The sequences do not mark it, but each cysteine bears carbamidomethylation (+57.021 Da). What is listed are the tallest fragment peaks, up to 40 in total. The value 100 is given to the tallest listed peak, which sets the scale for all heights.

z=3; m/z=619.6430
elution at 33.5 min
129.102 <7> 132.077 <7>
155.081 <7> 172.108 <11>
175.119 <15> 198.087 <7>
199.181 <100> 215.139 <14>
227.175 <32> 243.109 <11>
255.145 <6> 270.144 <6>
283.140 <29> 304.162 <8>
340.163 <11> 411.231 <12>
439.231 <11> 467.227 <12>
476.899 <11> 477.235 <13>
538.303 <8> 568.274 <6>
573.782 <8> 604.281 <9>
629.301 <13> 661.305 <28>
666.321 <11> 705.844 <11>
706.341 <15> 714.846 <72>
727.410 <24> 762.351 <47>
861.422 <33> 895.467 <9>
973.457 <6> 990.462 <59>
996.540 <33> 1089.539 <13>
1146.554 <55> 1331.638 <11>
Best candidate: LLSDPGQGVEVTGHYER - secure, 99%
Modified residues: none
Molecular formula: C80H125N23O28
Share of listed intensity explained: 78%
Bonds covered: 13 of 16
Residues the ladder does not order: S3-D4, G6-Q7
Ions assigned:
129.102 <7> [none] 132.077 <7> [none]
155.081 <7> [PG internal] 172.108 <11> [none]
175.119 <15> [y1] 198.087 <7> [none]
199.181 <100> [a2] 215.139 <14> [none]
227.175 <32> [b2] 243.109 <11> [GQG internal]
255.145 <6> [none] 270.144 <6> [none]
283.140 <29> [PGQ internal] 304.162 <8> [y2]
340.163 <11> [PGQG internal] 411.231 <12> [none]
439.231 <11> [PGQGV internal] 467.227 <12> [y3]
476.899 <11> [none] 477.235 <13> [none]
538.303 <8> [none] 568.274 <6> [PGQGVE internal]
573.782 <8> [y10(2+)] 604.281 <9> [y4]
629.301 <13> [y11-NH3(2+)] 661.305 <28> [y5]
666.321 <11> [y12(2+)] 705.844 <11> [y13-H2O(2+)]
706.341 <15> [y13-NH3(2+)] 714.846 <72> [y13(2+)]
727.410 <24> [none] 762.351 <47> [y6]
861.422 <33> [y7] 895.467 <9> [none]
973.457 <6> [none] 990.462 <59> [y8]
996.540 <33> [none] 1089.539 <13> [y9]
1146.554 <55> [y10] 1331.638 <11> [y12]

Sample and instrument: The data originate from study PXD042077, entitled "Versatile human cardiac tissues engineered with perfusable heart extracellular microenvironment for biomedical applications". The sample under study is from Sus scrofa domesticus. Experimental condition: material: decellularized heart extracellular matrix hydrogel. The proteins underwent trypsin digestion. The peptide ions were fragmented by HCD; the mass spectrometer was Q Exactive HF.